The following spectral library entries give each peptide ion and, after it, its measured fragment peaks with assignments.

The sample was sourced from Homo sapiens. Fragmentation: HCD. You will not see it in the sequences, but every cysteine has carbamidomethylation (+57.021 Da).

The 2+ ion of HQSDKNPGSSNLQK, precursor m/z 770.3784
-----
x = 101.071 int = 10 id = immonium Q
x = 110.071 int = 100 id = immonium H
x = 129.102 int = 29 id = y(1)-H2O
x = 130.086 int = 7 id = y(1)-NH3
x = 147.112 int = 16 id = y(1)
x = 155.092 int = 45
x = 221.102 int = 6
x = 230.112 int = 7
x = 240.133 int = 8
x = 248.113 int = 16 id = b(2)-H2O
x = 249.097 int = 47 id = b(2)-NH3
x = 257.160 int = 16 id = y(2)-H2O
x = 258.144 int = 23 id = y(2)-NH3
x = 266.124 int = 89 id = b(2)
x = 275.171 int = 19 id = y(2)
x = 305.135 int = 10
x = 353.156 int = 8 id = b(3)
x = 388.255 int = 10 id = y(3)
x = 427.192 int = 7
x = 443.187 int = 6 id = internal PGSSN
x = 468.182 int = 26 id = b(4)
x = 502.296 int = 7 id = y(4)
x = 556.260 int = 8
x = 576.755 int = 13 id = b(11)++
x = 589.324 int = 9 id = y(5)
x = 596.277 int = 14 id = b(5)
x = 619.303 int = 10
x = 619.795 int = 7
x = 623.297 int = 6
x = 624.782 int = 7 id = b(12)-NH3++
x = 633.298 int = 15 id = b(12)++
x = 641.807 int = 10
x = 670.307 int = 7
x = 675.288 int = 6
x = 676.359 int = 6 id = y(6)
x = 684.331 int = 16
x = 692.310 int = 29 id = b(6)-H2O
x = 692.841 int = 14 id = y(13)-H2O++
x = 693.323 int = 28
x = 693.836 int = 10
x = 697.326 int = 14 id = b(13)++
x = 701.849 int = 11 id = y(13)++
x = 702.349 int = 13 id = y(13)++ isotope
x = 710.318 int = 21 id = b(6)
x = 733.375 int = 7 id = y(7)
x = 744.345 int = 8
x = 752.862 int = 19
x = 761.373 int = 16 id = precursor-H2O++
x = 761.868 int = 32 id = precursor-NH3++
x = 768.399 int = 27
x = 812.416 int = 8 id = y(8)-H2O
x = 813.411 int = 12 id = y(8)-NH3
x = 830.435 int = 78 id = y(8)
x = 944.476 int = 19 id = y(9)
x = 951.420 int = 6 id = b(9)
x = 1072.575 int = 14 id = y(10)
x = 1128.516 int = 6
x = 1187.593 int = 8 id = y(11)
x = 1257.598 int = 8 id = y(12)-NH3
x = 1265.584 int = 10 id = b(12)
x = 1266.566 int = 7
x = 1274.630 int = 44 id = y(12)
x = 1276.618 int = 6
x = 1385.647 int = 8 id = y(13)-NH3
-----
Estimated probability: 0.99